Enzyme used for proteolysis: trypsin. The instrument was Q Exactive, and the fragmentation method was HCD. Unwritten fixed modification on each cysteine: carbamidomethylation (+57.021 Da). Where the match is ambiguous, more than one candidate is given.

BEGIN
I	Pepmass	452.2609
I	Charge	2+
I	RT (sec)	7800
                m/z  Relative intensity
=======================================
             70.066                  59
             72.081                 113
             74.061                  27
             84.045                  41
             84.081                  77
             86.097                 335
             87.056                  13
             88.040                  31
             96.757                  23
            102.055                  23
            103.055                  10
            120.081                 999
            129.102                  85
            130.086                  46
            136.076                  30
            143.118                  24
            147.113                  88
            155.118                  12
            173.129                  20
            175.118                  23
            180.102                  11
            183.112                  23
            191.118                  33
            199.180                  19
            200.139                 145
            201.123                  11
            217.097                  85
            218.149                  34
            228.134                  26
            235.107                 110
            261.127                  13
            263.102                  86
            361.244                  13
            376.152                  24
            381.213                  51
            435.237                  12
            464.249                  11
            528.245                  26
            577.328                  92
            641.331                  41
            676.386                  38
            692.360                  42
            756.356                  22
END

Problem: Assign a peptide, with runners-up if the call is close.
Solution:
* NLVSELTK	95%

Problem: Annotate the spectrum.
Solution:
mz,ion
72.081,imm(V)
74.061,imm(T)
84.045,imm(E-H2O)
84.081,imm(K-NH3)
86.097,imm(L/I)
87.056,a1
102.055,imm(E)
129.102,y1-H2O
130.086,y1-NH3
147.113,y1
200.139,a2
228.134,b2
361.244,y3
676.386,y6

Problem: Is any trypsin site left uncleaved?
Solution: Count: 0.